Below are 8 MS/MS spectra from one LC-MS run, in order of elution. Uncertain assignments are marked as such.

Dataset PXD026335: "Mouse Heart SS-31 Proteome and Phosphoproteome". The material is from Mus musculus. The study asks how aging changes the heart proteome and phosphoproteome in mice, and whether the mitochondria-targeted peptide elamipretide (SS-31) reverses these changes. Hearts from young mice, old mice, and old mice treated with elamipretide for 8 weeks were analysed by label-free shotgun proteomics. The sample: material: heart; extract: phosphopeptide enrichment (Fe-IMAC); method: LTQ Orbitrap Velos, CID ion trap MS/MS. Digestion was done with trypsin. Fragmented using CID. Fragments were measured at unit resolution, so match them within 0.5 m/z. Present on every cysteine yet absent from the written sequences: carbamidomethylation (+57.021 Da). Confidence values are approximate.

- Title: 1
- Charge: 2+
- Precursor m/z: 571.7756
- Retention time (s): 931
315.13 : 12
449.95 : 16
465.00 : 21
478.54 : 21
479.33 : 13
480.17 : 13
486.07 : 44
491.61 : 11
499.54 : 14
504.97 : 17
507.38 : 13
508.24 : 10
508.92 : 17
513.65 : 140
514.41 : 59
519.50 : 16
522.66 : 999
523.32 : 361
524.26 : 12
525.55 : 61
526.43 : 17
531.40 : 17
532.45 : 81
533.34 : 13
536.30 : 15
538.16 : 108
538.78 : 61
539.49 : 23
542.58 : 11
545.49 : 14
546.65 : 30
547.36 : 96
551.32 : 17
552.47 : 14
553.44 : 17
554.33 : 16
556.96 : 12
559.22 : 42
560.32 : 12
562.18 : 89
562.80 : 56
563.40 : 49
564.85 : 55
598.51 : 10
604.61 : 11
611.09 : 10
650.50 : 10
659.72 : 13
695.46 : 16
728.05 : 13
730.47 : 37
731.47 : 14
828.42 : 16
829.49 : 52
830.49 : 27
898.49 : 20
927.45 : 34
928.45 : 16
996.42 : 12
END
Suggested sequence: SKVGS[Phospho]TENIK
Confidence: 70%
Alternative assignments: SKVGST[Phospho]ENIK (confidence 10%); anything else (confidence 20%)
Same sequence; the site is what is uncertain.
Precursor neutral mass: 1141.537 Da
Peak assignments (first sequence): {"parent-H3PO4++": 522.66, "b5": 539.49, "parent-H2O++": 562.80, "y7-H3PO4": 730.47, "y7-H3PO4 isotope": 731.47, "y8-H3PO4": 829.49, "y8-H3PO4 isotope": 830.49, "b9-H3PO4": 898.49, "y8": 927.45, "y8 isotope": 928.45}

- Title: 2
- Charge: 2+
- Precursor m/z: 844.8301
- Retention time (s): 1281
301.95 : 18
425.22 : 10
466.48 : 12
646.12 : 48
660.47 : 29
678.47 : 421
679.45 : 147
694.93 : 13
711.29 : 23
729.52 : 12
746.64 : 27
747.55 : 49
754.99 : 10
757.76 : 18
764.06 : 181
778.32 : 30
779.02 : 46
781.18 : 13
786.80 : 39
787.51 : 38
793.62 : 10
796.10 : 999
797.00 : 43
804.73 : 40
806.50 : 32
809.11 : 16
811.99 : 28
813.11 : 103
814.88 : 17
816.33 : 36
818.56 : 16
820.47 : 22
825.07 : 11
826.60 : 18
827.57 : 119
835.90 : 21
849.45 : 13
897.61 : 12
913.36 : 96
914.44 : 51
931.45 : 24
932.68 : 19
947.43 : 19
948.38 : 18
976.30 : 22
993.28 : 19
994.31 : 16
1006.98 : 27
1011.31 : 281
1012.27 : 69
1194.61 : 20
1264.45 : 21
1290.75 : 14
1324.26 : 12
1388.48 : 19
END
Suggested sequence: YHGHS[Phospho]M[Oxidation]SDPGVSYR
Confidence: 65%
Alternative assignments: YHGHSM[Oxidation]S[Phospho]DPGVSYR (confidence 35%)
Same sequence; the site is what is uncertain.
Protein: Pyruvate dehydrogenase E1 component subunit alpha, somatic form, mitochondrial (Pdha1, P35486) | Protein's organism: Mus musculus | Precursor neutral mass: 1687.646 Da
Peak assignments (first sequence): {"y12-H3PO4++": 646.12, "y6-H2O": 660.47, "y6": 678.47, "y6 isotope": 679.45, "b6-H3PO4": 711.29, "parent-H3PO4++": 796.10, "parent-H2O++": 835.90, "b8-H3PO4": 913.36, "b8-H3PO4 isotope": 914.44, "b8": 1011.31, "b8 isotope": 1012.27, "b11": 1264.45}

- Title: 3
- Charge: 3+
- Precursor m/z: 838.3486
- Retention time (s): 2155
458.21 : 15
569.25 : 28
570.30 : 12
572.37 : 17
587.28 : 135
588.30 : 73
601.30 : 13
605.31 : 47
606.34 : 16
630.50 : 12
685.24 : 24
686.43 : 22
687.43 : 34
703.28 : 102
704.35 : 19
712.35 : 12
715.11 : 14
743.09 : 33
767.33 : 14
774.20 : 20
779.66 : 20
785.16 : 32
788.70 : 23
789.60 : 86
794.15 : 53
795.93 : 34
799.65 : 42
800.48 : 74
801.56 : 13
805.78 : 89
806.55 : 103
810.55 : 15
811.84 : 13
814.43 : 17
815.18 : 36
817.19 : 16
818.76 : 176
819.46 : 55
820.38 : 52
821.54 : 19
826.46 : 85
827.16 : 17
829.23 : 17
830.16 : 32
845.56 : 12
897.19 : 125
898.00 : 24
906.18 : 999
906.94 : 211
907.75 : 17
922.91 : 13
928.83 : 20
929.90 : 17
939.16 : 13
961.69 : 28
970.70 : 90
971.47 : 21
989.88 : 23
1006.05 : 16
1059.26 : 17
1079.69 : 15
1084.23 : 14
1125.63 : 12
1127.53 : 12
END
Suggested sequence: TS[Phospho]SFAEPGGGGGGGGGGPGGSASGPGGTGGGK
Confidence: 40%
Alternative assignments: TSS[Phospho]FAEPGGGGGGGGGGPGGSASGPGGTGGGK (confidence 35%); T[Phospho]SSFAEPGGGGGGGGGGPGGSASGPGGTGGGK (confidence 20%)
Same sequence; the site is what is uncertain.
Protein: Glycogen synthase kinase-3 alpha (Gsk3a, Q2NL51) | Protein's organism: Mus musculus | Precursor neutral mass: 2512.024 Da
Peak assignments (first sequence): {"b6-H3PO4": 605.31, "b6-H3PO4 isotope": 606.34, "y9": 687.43, "b6": 703.28, "b6 isotope": 704.35, "parent-H3PO4+++": 805.78, "y26-H2O++": 897.19, "y26++": 906.18, "y27++ or b26-H3PO4++": 970.70}

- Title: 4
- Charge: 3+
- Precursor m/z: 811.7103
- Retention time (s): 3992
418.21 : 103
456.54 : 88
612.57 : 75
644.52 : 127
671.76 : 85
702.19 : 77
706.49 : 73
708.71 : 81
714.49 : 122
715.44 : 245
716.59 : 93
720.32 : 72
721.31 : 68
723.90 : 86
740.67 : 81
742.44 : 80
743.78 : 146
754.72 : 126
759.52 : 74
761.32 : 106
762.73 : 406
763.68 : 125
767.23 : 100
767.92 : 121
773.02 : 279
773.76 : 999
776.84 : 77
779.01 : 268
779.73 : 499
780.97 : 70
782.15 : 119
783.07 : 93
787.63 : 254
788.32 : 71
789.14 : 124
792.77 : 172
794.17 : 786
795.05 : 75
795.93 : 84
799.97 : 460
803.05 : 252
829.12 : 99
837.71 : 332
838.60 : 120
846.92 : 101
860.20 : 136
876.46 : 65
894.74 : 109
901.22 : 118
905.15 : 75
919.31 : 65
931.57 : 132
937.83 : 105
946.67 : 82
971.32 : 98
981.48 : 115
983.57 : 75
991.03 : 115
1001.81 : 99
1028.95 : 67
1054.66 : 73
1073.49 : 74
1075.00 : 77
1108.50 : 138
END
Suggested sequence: AESSS[Phospho]SISSSASLSAANTPTVGVSR
Confidence: 25%
Alternative assignments: AESS[Phospho]SSISSSASLSAANTPTVGVSR (confidence 20%); AES[Phospho]SSSISSSASLSAANTPTVGVSR (confidence 15%); AESSSS[Phospho]ISSSASLSAANTPTVGVSR (confidence 15%); anything else (confidence 25%)
Same sequence; the site is what is uncertain.
Precursor neutral mass: 2432.109 Da
Peak assignments (first sequence): {"y4": 418.21, "y7": 715.44, "y7 isotope": 716.59, "b7": 742.44, "y16++": 759.52, "y17++": 803.05, "b8": 829.12, "y18++": 846.92, "b18++": 860.20, "y20++": 946.67, "y10-H2O": 983.57, "y11-H2O": 1054.66, "y22++": 1073.49}

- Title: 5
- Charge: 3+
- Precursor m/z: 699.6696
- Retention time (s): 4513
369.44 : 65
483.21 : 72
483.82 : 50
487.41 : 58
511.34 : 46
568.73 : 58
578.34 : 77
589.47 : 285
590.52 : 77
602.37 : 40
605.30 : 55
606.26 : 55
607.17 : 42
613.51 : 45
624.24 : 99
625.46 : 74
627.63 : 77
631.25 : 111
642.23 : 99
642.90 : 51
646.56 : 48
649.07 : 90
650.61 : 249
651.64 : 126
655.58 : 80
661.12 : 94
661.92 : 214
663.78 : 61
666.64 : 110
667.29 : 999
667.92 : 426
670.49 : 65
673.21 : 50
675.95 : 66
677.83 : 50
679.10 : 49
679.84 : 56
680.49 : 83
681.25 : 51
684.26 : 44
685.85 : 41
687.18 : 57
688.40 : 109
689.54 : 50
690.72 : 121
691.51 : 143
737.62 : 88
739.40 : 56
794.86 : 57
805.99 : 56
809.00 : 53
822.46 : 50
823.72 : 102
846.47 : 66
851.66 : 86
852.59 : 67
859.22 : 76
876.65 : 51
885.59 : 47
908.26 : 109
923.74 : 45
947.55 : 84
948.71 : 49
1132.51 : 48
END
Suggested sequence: GPKLDIDT[Phospho]PDIDIHGPEGK
Confidence: 99%
Molecular formula: C88H142N23O34P | Intensity explained: 35% | Protein: AHNAK nucleoprotein (Ahnak, E9Q616) | Protein's organism: Mus musculus | Precursor neutral mass: 2095.987 Da
Peak assignments: {"b5": 511.34, "y11++": 589.47, "y6 or b6": 624.24, "parent-H3PO4+++": 667.29, "y12++": 679.84, "b13-H3PO4++ or y13-H3PO4++": 688.40, "b13++ or y13++": 737.62, "b7": 739.40, "b14++": 805.99, "b8-H3PO4": 822.46, "y15++": 851.66, "y16++": 908.26, "b17++": 947.55, "b10": 1132.51}

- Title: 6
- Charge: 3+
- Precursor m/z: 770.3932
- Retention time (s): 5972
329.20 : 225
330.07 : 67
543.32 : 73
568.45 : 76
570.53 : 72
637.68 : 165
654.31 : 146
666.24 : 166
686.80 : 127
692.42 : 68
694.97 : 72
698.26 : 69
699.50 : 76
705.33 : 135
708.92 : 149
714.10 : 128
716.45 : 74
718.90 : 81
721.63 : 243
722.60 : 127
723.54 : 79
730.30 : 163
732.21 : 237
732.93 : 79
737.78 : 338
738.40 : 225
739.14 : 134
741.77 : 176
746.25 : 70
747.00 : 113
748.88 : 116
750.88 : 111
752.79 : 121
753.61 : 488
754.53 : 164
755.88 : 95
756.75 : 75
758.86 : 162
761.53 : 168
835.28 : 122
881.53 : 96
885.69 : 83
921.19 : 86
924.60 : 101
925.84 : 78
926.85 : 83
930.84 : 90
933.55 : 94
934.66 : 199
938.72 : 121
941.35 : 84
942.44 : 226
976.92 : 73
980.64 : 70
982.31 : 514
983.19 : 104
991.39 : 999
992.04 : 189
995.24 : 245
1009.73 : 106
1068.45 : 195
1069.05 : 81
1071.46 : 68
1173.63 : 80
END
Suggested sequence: RISIVES[Phospho]CFGAAGQPLTIPGR
Confidence: 75%
Alternative assignments: RIS[Phospho]IVESCFGAAGQPLTIPGR (confidence 15%)
Same sequence; the site is what is uncertain.
Protein: Pleckstrin homology domain-containing family F member 2 (Plekhf2, Q91WB4) | Protein's organism: Mus musculus | Precursor neutral mass: 2308.158 Da
Peak assignments (first sequence): {"y3": 329.20, "y5": 543.32, "b12++": 686.80, "b6": 698.26, "parent-H3PO4+++": 737.78, "y7": 753.61, "y7 isotope": 754.53, "y8": 881.53, "b17-H3PO4++": 885.69, "b17++": 934.66, "y9": 938.72, "y18++": 976.92, "b18-H2O++": 982.31, "b18++": 991.39, "y10": 1009.73}

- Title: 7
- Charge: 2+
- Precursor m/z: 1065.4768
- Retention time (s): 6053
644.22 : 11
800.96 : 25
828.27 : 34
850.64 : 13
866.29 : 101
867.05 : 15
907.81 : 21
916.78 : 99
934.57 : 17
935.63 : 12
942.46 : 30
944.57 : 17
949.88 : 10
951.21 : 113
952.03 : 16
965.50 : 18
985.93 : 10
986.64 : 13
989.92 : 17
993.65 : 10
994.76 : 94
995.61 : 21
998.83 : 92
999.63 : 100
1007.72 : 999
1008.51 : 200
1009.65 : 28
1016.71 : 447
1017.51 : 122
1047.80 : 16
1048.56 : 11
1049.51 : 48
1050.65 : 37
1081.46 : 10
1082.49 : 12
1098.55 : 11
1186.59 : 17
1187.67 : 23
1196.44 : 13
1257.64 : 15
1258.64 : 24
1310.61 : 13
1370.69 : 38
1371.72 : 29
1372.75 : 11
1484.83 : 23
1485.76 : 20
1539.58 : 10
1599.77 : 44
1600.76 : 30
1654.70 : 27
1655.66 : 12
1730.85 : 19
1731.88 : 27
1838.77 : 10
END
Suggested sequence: YKAISEELDHALNDMTS[Phospho]I
Confidence: 70%
Alternative assignments: YKAISEELDHALNDMT[Phospho]SI (confidence 25%)
Same sequence; the site is what is uncertain.
Protein: Tropomyosin alpha-1 chain (Tpm1, P58771) | Protein's organism: Mus musculus | Precursor neutral mass: 2128.939 Da
Peak assignments (first sequence): {"b15++": 866.29, "b16++": 916.78, "b17-H3PO4++": 951.21, "parent-H3PO4++": 1016.71, "b9": 1049.51, "b9 isotope": 1050.65, "y10-H3PO4": 1098.55, "b10": 1186.59, "b11": 1257.64, "b12": 1370.69, "b12 isotope": 1371.72, "b13": 1484.83, "b13 isotope": 1485.76, "b14": 1599.77, "b14 isotope": 1600.76, "y14": 1654.70, "y14 isotope": 1655.66, "b15": 1730.85}

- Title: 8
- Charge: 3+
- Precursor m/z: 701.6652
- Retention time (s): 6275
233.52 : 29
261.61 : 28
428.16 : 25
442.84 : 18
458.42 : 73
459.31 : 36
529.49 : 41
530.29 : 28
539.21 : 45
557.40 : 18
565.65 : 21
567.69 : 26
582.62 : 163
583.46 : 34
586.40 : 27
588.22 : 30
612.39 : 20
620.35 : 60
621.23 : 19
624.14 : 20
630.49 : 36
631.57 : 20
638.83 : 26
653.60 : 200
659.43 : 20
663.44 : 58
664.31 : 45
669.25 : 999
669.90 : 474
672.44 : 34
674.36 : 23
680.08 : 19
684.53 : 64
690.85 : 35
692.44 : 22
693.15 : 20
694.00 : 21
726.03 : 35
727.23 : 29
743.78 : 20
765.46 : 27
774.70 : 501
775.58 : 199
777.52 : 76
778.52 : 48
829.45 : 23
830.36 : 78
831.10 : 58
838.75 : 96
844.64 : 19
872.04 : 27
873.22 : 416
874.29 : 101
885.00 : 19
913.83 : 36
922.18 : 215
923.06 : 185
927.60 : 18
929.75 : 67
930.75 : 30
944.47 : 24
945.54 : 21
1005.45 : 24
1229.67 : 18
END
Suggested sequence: FLS[Phospho]QPFQVAEVFTGHMGK
Confidence: 99%
Molecular formula: C94H140N23O28PS | Intensity explained: 56% | Protein: ATP synthase F(1) complex catalytic subunit beta, mitochondrial (Atp5f1b, P56480) | Protein's organism: Mus musculus | Precursor neutral mass: 2101.974 Da
Peak assignments: {"b4-H3PO4": 458.42, "y5": 529.49, "b10-H3PO4++": 565.65, "y16-H3PO4+++": 582.62, "y6-H2O": 612.39, "y6": 630.49, "y6 isotope": 631.57, "b5": 653.60, "parent-H3PO4+++": 669.25, "y13++": 726.03, "y14++": 774.70, "y7": 777.52, "y7 isotope": 778.52, "y15++": 838.75, "y16-H3PO4++": 873.22, "y16++": 922.18}